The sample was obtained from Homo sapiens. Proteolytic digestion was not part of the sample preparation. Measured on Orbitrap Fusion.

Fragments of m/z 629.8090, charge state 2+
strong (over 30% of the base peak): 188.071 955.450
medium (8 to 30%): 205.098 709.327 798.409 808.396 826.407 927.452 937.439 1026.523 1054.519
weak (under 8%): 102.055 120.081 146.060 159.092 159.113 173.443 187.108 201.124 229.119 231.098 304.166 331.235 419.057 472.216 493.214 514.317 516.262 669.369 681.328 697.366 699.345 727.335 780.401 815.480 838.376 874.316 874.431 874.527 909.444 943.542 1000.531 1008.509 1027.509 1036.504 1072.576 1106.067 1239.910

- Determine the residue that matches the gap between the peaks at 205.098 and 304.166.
  The step is 99.068; valine (V) has residue mass 99.068 and matches it.

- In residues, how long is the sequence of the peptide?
  11 residues.

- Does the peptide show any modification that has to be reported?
  The answer is no.

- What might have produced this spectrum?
  EEGRPSAVEVW
Chance of being right: 0.99

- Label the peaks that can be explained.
  205.098  y1
304.166  y2
1000.531  y9
472.216  b4
727.335  b7
826.407  b8
955.450  b9
1054.519  b10
709.327  b7-H2O
808.396  b8-H2O
937.439  b9-H2O
1036.504  b10-H2O
102.055  a1
231.098  a2
699.345  a7
798.409  a8
927.452  a9
1026.523  a10
201.124  internal-VE-CO
229.119  internal-VE
159.092  immonium W

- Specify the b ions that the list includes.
  b4, b7, b8, b9 and b10.

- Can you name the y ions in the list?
  y1, y2 and y9.

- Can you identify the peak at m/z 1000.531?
  m/z 1000.531 is y9: the last 9 residues (GRPSAVEVW), charge 1+.